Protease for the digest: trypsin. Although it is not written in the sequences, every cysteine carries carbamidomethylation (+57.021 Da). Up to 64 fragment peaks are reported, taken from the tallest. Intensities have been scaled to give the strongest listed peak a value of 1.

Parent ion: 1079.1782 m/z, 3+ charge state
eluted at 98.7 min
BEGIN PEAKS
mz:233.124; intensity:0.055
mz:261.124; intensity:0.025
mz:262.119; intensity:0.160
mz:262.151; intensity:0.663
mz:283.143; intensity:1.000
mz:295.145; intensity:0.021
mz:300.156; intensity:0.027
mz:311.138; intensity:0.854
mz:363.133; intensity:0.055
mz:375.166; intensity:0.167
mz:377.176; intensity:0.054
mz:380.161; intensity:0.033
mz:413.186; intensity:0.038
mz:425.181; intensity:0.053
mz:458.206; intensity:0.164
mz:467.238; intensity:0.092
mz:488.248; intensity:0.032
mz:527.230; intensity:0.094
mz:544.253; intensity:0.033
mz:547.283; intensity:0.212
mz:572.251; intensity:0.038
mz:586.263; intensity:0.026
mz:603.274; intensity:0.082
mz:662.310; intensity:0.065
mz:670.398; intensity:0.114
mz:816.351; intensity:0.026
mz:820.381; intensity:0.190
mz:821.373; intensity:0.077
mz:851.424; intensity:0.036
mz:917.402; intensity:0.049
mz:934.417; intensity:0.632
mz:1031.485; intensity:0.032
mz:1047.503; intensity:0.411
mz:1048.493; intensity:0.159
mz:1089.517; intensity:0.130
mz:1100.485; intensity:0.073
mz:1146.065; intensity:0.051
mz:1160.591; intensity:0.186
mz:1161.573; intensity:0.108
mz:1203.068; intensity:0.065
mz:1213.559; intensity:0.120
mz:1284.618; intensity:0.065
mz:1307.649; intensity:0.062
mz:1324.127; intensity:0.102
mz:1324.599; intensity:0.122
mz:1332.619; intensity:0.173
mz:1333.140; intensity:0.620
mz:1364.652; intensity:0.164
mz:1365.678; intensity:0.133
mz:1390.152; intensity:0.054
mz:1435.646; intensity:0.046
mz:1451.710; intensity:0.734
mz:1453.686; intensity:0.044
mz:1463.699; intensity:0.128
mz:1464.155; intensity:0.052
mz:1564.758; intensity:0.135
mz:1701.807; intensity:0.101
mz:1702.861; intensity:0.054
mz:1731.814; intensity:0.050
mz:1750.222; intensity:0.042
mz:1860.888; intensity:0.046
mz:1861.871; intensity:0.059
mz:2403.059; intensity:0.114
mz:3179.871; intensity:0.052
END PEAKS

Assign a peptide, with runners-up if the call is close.
* FYFNPYNIDSLCHISGFIINGTDAVDSR (confidence 0.99)

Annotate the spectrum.
ion	m/z
a_2	283.14
b_2	311.14
y_14	1451.71
y_2	262.15
y_9	934.42
y_10	1047.50
y_5	547.28
y_8	820.38
y_11	1160.59
y_24(2+)	1332.62
int NPY	375.17
b_3	458.21
int FN	262.12
y_24-NH3(2+)	1324.13
int PYNID	603.27
y_6	662.31
y_12	1307.65
y_17	1861.87
y_3	377.18
int YFN	425.18
y_9-NH3	917.40
b_4	572.25
y_16(2+)	851.42
a_4	544.25
y_19(2+)	1031.49
int PYNI	488.25
int PY	261.12

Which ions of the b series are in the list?
b2, b3 and b4.

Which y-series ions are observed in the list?
y2, y3, y5, y6, y8, y9, y10, y11, y12, y14, y16, y17, y19 and y24.

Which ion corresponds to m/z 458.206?
At m/z 458.206 the ion is b_3, which denotes the first 3 residues (FYF), charge 1+.